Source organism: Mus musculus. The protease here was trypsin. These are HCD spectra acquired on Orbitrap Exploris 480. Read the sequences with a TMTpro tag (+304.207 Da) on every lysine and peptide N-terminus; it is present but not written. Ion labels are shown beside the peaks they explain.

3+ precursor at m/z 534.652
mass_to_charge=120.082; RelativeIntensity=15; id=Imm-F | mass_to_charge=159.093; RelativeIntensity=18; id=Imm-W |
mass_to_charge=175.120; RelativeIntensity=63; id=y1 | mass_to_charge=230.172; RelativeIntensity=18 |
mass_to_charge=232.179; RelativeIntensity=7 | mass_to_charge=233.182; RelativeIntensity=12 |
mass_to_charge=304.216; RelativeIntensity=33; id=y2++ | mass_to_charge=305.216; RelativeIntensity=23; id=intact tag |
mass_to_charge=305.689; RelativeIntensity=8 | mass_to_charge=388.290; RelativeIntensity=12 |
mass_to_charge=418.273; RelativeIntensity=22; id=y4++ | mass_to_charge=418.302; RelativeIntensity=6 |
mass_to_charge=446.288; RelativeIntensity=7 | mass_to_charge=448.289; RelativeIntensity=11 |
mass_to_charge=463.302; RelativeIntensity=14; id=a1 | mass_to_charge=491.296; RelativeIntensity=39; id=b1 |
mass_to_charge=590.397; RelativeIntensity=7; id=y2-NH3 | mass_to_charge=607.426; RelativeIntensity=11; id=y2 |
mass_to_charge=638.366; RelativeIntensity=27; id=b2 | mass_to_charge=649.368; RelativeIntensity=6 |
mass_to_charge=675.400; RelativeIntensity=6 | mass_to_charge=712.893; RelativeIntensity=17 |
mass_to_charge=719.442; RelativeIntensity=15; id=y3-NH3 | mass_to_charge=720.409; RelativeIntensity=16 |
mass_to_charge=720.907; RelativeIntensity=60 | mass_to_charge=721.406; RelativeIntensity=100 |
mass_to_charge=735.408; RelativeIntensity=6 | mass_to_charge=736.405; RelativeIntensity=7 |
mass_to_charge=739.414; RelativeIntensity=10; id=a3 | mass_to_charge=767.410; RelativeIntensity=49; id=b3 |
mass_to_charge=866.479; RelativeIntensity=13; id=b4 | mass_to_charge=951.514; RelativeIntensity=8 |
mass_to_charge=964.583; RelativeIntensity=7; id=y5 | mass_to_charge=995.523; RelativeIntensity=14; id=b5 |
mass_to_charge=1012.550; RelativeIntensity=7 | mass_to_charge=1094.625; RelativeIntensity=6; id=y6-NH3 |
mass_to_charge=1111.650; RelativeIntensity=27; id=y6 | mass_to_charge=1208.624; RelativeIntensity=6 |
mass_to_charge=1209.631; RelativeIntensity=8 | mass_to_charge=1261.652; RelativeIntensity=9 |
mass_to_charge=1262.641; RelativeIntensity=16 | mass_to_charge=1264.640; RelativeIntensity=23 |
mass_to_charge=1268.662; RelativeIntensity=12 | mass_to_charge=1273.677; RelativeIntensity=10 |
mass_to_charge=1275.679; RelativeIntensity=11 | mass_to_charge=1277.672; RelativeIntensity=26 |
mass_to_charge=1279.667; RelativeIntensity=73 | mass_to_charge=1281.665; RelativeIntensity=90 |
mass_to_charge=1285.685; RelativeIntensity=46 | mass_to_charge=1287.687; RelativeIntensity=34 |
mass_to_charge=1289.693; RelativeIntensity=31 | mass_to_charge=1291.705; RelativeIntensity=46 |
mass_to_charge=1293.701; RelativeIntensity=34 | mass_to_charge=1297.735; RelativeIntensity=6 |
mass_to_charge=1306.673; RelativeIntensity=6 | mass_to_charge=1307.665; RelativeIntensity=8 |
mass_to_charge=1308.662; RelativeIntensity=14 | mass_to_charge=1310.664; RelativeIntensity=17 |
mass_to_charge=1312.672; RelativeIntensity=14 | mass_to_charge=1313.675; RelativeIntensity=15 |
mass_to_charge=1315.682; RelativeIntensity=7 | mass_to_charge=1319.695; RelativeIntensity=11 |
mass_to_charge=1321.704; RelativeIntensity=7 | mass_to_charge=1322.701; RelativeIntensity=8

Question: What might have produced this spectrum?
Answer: WFEVEKR, 99%